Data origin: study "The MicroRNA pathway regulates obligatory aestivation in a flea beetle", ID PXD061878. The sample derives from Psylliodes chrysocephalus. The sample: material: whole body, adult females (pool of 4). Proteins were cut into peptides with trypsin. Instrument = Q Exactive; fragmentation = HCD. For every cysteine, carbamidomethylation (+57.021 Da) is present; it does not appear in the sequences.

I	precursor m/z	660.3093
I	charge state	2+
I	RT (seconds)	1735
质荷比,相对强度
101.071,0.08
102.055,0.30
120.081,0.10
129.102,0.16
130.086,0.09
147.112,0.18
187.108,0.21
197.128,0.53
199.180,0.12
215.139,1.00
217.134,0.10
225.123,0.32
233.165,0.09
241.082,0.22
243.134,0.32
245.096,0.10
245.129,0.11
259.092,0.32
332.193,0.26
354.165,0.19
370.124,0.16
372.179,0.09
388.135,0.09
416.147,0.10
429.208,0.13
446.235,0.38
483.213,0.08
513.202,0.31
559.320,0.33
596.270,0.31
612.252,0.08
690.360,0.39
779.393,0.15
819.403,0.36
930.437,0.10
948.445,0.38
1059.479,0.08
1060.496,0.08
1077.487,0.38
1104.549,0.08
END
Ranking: {"ELEEEMLNGQK": "high, 99%"}
Modifications: none | Share of listed intensity explained: 74% | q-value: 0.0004 | Organism: Psylliodes chrysocephalus
Explained peaks: 101.071 -> immonium Q, 102.055 -> a1, 129.102 -> y1-H2O, 130.086 -> y1-NH3, 147.112 -> y1, 215.139 -> a2, 225.123 -> b2-H2O, 241.082 -> EE-H2O internal, 243.134 -> b2, 245.129 -> ML internal, 259.092 -> EE internal, 332.193 -> y3, 354.165 -> b3-H2O, 370.124 -> EEE-H2O internal, 372.179 -> b3, 388.135 -> EEE internal, 429.208 -> y4-NH3, 446.235 -> y4, 483.213 -> b4-H2O, 559.320 -> y5, 612.252 -> b5-H2O, 690.360 -> y6, 819.403 -> y7, 930.437 -> y8-H2O, 948.445 -> y8, 1059.479 -> y9-H2O, 1077.487 -> y9